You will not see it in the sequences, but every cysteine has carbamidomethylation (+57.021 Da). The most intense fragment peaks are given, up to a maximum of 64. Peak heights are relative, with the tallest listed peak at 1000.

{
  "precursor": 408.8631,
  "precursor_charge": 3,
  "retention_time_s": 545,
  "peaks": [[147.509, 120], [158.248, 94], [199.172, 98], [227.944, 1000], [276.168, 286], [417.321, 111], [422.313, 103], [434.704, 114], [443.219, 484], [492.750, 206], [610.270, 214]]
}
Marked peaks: 276.168 -> y2, 443.219 -> y8++, 492.750 -> y9++, 434.704 -> y8-NH3++
Best candidate: [-17.0265]-QEVGSHGRDTR
Estimated probability: 0.90
Competing matches: none found
PTMs: cyclisation to pyroglutamate on the N-terminus; Elemental formula: C48H77N19O19; Explained intensity: 39%; Bonds covered: 3 of 10; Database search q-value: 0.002; Observed mass: 1223.567 Da

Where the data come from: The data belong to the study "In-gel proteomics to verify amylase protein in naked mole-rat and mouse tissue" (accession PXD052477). The study covers Mus musculus and Heterocephalus glaber. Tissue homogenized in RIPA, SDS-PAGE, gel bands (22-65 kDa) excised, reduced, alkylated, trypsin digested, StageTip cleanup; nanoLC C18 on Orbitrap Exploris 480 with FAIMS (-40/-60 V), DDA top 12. Recorded for this sample: extract: in-gel tryptic digest. Digestion of the proteins employed trypsin. Precursors were fragmented using HCD; instrument: Orbitrap Exploris 480.